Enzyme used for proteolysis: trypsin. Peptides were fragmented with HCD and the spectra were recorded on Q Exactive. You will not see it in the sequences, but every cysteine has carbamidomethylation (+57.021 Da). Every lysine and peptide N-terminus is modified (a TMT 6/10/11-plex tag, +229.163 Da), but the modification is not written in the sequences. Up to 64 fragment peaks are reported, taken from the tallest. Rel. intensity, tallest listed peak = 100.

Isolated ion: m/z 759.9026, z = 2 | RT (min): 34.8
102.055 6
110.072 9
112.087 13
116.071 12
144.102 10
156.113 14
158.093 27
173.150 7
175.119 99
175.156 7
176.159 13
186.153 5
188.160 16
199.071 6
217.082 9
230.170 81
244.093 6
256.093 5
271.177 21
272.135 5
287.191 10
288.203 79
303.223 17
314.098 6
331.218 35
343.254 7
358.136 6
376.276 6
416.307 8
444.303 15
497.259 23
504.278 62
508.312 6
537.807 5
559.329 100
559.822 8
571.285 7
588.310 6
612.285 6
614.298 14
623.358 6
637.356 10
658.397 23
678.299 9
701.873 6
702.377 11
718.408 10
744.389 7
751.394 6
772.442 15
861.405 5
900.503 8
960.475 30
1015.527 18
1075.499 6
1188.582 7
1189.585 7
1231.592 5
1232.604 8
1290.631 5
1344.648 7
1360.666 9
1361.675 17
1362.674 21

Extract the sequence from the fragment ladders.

The neutral mass calculated from the precursor m/z 759.9026 and charge 2+ is 1517.791 Da.

Starting from water plus a proton (19.018), the y series reads from the C-terminus:
y1 175.119: +156.101 = R
y2 288.203: +113.084 = L/I
y4 504.278: +216.075 = a mass that would fit D + T, or E + S
y 861.405: +357.127 = an unassigned stretch
y 960.475: +99.070 = V
y 1075.499: +115.024 = D
y 1188.582: +113.083 = L/I
Going from the last y ion to the whole peptide (MH+): 330.22 = T with the terminal +229.16

b series, read from the N-terminus, starting from a proton (1.007):
b1 331.218: +330.211 = T with the terminal +229.16
b2 444.303: +113.085 = L/I
b3 559.329: +115.026 = D
b4 658.397: +99.068 = V
b5 772.442: +114.045 = N
b6 900.503: +128.061 = Q
b7 1015.527: +115.024 = D
b9 1231.592: +216.065 = a mass that would fit D + T, or E + S
Remainder from the last b ion to MH+ minus water: 269.20 = a mass that would fit L/I + R

The steps fix TLDVNQD{216.065}LR, where a mass stands for residues that they leave open. L stands for leucine or isoleucine, which have the same mass.

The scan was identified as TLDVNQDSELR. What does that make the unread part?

216.065: SE, 216.075 by calculation
Total: 1517.789 Da calculated, 1517.791 Da from the precursor.

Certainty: confident
Peak annotations: immonium E at 102.06, immonium R-NH3 at 112.09, y1-NH3 at 158.09, y1 at 175.12, int(SE-H2O) at 199.07, int(SE) at 217.08, cleaved tag at 230.17, int(QD) at 244.09, y2-NH3 at 271.18, y2 at 288.20, a1 at 303.22, b1 at 331.22, int(NQD) at 358.14, a2 at 416.31, b2 at 444.30, y4 at 504.28, b3 at 559.33, b4 at 658.40, precursor-NH3++ at 751.39, b5 at 772.44, y7 at 861.41, b6 at 900.50, y8 at 960.48, b7 at 1015.53, y9 at 1075.50, y10 at 1188.58, y10 isotope at 1189.59, b9 at 1231.59, b9 isotope at 1232.60